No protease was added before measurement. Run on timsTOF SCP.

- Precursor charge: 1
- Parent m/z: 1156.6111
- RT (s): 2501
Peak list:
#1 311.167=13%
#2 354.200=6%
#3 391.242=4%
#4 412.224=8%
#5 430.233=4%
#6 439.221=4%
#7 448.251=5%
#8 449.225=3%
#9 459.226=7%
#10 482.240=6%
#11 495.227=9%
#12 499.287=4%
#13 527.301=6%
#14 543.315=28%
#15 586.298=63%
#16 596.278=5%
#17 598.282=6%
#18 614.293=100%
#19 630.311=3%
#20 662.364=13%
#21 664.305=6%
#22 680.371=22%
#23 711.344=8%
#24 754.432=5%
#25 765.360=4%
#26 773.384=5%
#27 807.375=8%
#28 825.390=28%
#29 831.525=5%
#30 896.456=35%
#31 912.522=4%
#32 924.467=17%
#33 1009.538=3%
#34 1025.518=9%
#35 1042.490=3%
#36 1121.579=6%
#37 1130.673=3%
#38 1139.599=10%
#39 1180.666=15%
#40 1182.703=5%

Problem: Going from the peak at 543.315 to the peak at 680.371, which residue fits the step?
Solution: The observed gap, 137.056, agrees with the residue mass of histidine (H), 137.059.

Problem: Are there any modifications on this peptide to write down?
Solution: No, none.

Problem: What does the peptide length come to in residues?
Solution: Number of residues: 10.

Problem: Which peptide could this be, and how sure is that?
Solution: FLSEHPNVTL 99%

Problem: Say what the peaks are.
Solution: y5 (543.32), y6 +H (680.37), y8 +SE (896.46), y9 +L (1009.54), b5 (614.29), b6 +P (711.34), b7 +N (825.39), b8 +V (924.47), b9 +T (1025.52), y6-H2O (662.36), b5-H2O (596.28), b7-H2O (807.38), a5 (586.30), parent-NH3 (1139.60), PNV internal (311.17), PNVT internal (412.22)

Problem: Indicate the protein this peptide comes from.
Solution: DNA dC->dU-editing enzyme APOBEC-3B (APOBEC3B, Q9UH17), residues 107 to 116.

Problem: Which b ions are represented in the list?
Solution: b5, b6, b7, b8 and b9.